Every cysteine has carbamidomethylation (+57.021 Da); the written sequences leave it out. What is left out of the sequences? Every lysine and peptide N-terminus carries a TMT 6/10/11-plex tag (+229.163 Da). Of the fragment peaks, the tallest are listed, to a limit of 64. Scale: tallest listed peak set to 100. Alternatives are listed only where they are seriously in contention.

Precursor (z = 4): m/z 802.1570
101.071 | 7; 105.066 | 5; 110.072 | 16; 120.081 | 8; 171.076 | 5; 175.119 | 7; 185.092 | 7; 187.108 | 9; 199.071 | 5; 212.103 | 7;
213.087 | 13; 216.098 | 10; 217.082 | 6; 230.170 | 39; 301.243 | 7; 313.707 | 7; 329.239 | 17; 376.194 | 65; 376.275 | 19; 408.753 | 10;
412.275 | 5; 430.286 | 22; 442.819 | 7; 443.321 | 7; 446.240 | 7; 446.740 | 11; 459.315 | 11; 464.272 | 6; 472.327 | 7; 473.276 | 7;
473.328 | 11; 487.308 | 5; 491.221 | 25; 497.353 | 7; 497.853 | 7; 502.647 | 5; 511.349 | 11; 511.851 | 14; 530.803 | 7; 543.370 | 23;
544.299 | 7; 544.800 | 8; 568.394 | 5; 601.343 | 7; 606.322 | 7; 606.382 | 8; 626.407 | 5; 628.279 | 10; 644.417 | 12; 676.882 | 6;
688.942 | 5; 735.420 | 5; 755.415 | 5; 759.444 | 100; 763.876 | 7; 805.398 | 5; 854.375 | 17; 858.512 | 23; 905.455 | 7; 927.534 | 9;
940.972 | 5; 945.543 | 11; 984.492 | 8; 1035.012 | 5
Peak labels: 175.119 [y1 +R] | 376.194 [y4 +GGS] | 491.221 [y5 +D] | 628.279 [y6 +H] | 854.375 [y8 +PE] | 606.322 [y9^2 +K] | 763.876 [y11^2 +WE] | 329.239 [b1 +V] | 430.286 [b2 +T] | 543.370 [b3 +L] | 644.417 [b4 +T] | 759.444 [b5 +D] | 858.512 [b6 +V] | 945.543 [b7 +S] | 412.275 [b2-H2O] | 626.407 [b4-H2O] | 927.534 [b7-H2O] | 301.243 [a1] | 187.108 [internal-VS] | 199.071 [internal-TD-H2O] | 216.098 [internal-SQ] | 217.082 [internal-TD] | 459.315 [internal-EK-CO] | 487.308 [internal-EK] | 101.071 [imm(Q)] | 110.072 [imm(H)] | 230.170 [tag ion]
What it could be:
- VTLTDVSQTSASLM[Oxidation]WEKPEHDGGSR, firm, 99%
Modified residues: oxidation on M14 | Formula: C131[13C]8H223N35[15N]2O47S | Share of listed intensity explained: 63% | Protein: Titin (Ttn, A2ASS6) | Measured neutral mass: 3204.599 Da

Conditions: The material is from Mus musculus. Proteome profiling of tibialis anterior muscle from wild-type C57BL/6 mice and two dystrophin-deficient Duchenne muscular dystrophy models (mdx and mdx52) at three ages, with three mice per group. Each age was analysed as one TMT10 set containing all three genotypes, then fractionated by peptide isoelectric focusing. Experimental condition: strain: C57BL/6 background; material: tibialis anterior muscle; health: mixed: healthy and Duchenne muscular dystrophy models; multiplexed genotypes: wild type, mdx, mdx52 (3 mice each); fraction: IEF fraction 63. Proteins were proteolysed with trypsin. Precursors were fragmented using HCD; instrument: Q Exactive.